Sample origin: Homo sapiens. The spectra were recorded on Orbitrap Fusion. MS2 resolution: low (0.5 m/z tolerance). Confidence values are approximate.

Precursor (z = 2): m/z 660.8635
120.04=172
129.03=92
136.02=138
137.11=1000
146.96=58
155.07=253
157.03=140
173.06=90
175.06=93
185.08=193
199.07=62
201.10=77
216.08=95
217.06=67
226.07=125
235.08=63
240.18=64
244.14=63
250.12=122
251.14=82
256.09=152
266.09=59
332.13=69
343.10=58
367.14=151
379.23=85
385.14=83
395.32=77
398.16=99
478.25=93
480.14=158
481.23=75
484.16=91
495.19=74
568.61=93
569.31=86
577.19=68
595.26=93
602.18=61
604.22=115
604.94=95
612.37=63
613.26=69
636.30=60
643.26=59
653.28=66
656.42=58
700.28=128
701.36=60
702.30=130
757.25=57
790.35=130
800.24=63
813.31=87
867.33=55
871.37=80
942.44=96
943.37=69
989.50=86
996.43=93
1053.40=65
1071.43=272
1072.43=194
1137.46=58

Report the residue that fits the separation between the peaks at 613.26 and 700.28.
Taking the difference yields 87.02, in agreement with serine (S), residue mass 87.03.

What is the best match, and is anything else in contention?
LK[Label:13C(6)15N(2)]EELSEVETK[Label:13C(6)15N(2)] [almost certain]

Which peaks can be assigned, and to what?
- 137.11: y1-18
- 1071.43: y9
- 155.07: y1
- 1072.43: y9 13C
- 480.14: a4
- 256.09: y2
- 367.14: y3-18
- 700.28: y6
- 250.12: b2
- 604.22: y10^2 or b5-17
- 398.16: y7-18^2
- 942.44: y8
- 595.26: y5-18 or y10-18^2
- 484.16: y4
- 813.31: y7
- 379.23: b3
- 385.14: y3
- 943.37: y8 13C
- 613.26: y5
- 1053.40: y9-18
- 701.36: y6 13C